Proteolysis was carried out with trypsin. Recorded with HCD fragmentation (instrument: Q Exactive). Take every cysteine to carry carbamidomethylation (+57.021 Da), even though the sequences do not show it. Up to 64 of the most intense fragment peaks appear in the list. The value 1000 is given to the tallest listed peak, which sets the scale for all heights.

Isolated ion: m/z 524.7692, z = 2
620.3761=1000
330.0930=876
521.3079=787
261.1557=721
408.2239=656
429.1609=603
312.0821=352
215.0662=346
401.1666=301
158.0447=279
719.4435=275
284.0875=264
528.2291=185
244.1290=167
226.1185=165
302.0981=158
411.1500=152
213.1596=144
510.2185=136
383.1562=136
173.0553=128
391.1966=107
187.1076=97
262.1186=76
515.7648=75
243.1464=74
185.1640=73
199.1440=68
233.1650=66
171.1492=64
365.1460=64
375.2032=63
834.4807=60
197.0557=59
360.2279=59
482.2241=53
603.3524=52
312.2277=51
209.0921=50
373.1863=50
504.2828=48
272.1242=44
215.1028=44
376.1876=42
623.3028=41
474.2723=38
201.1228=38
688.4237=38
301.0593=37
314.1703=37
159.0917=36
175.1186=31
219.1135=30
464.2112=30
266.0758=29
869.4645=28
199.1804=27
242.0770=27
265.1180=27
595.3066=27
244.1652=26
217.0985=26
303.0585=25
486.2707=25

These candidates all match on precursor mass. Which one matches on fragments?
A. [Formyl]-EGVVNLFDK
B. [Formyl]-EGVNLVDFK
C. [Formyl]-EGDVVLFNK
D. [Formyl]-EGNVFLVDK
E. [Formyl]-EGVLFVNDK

Option C, [Formyl]-EGDVVLFNK. Tally of matched b and y ions: 3 for A, 3 for B, 11 for C, 3 for D and 4 for E.

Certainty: 85%
Peak identities:
  158.0447 b1
  171.1492 internal VV-CO
  173.0553 internal GD
  185.1640 internal VL-CO
  187.1076 internal DV-CO
  197.0557 b2-H2O
  199.1440 internal VV
  213.1596 internal VL
  215.0662 b2
  215.1028 internal DV
  243.1464 y2-H2O
  244.1290 y2-NH3
  261.1557 y2
  262.1186 internal FN
  272.1242 internal GDV
  302.0981 a3
  312.0821 b3-H2O
  312.2277 internal VVL
  314.1703 internal DVV
  330.0930 b3
  360.2279 y6^2
  375.2032 internal LFN
  391.1966 y3-NH3
  401.1666 a4
  408.2239 y3
  411.1500 b4-H2O
  429.1609 b4
  474.2723 internal VLFN
  504.2828 y4-NH3
  510.2185 b5-H2O
  515.7648 precursor-H2O^2
  521.3079 y4
  528.2291 b5
  603.3524 y5-NH3
  620.3761 y5
  623.3028 b6-H2O
  719.4435 y6